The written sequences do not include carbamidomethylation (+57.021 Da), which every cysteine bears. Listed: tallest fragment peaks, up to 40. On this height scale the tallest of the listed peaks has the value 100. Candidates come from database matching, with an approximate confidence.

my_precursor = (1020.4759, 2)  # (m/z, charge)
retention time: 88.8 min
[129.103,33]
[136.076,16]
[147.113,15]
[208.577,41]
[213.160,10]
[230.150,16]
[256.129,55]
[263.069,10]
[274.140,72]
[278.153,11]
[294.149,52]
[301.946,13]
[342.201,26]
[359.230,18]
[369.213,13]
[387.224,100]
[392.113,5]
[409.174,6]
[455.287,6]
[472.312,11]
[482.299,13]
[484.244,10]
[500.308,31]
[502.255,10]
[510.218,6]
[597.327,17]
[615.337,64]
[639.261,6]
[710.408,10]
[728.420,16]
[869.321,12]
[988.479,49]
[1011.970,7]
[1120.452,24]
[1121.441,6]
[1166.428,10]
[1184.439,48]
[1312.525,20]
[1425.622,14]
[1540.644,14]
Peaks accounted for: 147.113: y1 +K, 294.149: y2 +M(ox), 409.174: y3 +D, 510.218: y4 +T, 639.261: y5 +E, 869.321: y7 +DD, 1184.439: y9 +PW(diox), 1312.525: y10 +K, 1425.622: y11 +I, 1540.644: y12 +D, 274.140: b3 +SSV, 387.224: b4 +L, 500.308: b5 +I, 615.337: b6 +D, 728.420: b7 +I, 129.103: y1-H2O, 230.150: y2-CH4SO, 1166.428: y9-H2O, 256.129: b3-H2O, 369.213: b4-H2O, 482.299: b5-H2O, 597.327: b6-H2O, 710.408: b7-H2O, 359.230: a4, 472.312: a5, 988.479: prec-CH4SO 2+, 1011.970: prec-NH3 2+, 213.160: internal-VL, 263.069: internal-DM(ox), 342.201: internal-LID, 455.287: internal-LIDI
Proposed sequence: SSVLIDIKPW(diox)DDETDM(ox)K, strong
PTMs: dioxidation on W10 and oxidation on M16 | Calculated monoisotopic mass: 2038.9405 Da | Error: -1.6 ppm | Explained intensity: 85% | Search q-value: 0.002 | Stretches of unproven order: S1-V3, P9-W10

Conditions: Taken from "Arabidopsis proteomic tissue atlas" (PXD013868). Sample source (organism): Arabidopsis thaliana. Tissues homogenized, trypsin digested; full proteome fractionated by hydrophilic strong anion exchange (24 fractions), phosphopeptides IMAC-enriched and basic RP fractionated; native SEC (Superose 6, 80 fractions); DDA on Q Exactive HF. Conditions of this sample: strain: Columbia-0; genotype: wild type. Proteins were subjected to digestion with trypsin. Mass spectrometer Q Exactive HF, fragmentation HCD.